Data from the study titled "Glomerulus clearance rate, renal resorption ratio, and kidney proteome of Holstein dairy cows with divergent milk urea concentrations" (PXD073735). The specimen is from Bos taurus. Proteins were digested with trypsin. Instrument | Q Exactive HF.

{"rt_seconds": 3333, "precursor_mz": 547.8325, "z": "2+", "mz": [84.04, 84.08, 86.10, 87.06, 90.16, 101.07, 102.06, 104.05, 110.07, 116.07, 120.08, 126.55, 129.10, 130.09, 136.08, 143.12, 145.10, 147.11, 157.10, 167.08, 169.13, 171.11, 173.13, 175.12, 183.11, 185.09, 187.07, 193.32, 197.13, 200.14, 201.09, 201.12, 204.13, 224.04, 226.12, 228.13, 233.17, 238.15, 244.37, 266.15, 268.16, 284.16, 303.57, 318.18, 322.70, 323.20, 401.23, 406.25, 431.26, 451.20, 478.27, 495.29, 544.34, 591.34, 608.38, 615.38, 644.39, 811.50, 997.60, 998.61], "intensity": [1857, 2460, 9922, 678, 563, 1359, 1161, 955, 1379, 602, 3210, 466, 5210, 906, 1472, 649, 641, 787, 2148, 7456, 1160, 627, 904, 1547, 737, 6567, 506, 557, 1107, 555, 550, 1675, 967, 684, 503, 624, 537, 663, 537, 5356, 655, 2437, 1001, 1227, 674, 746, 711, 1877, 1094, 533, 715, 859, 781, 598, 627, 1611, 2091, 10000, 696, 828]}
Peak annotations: 147.11 y1 +K, 204.13 y2 +G, 431.26 y4 +NL, 544.34 y5 +L, 615.38 y6 +A, 811.50 y8 +PV, 406.25 y8 2+, 997.60 y10 +SV, 185.09 b2 +PS, 284.16 b3 +V, 129.10 y1-H2O, 130.09 y1-NH3, 167.08 b2-H2O, 266.15 b3-H2O, 157.10 a2, 143.12 int(VA-CO), 169.13 int(VP-CO), 171.11 int(VA), 197.13 int(VP), 200.14 int(LN-CO), 228.13 int(LN), 268.16 int(PVA), 495.29 int(PVALN), 608.38 int(PVALNL), 84.08 K-NH3 immonium, 86.10 L/I immonium, 87.06 N immonium, 998.61 y10 isotope
Putative peptide: PSVPVALNLGK (near certain)
Modified residues: none | Calculated monoisotopic mass: 1093.6495 Da | Mass error: +0.8 ppm | Explained intensity: 69% | Cleavages seen: 8 of 10 | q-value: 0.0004 | Protein match: ATP-dependent RNA helicase A (DHX9, Q28141) | Position in protein: 301-311 | Organism: Bos taurus | Specificity: one end was not made by the enzyme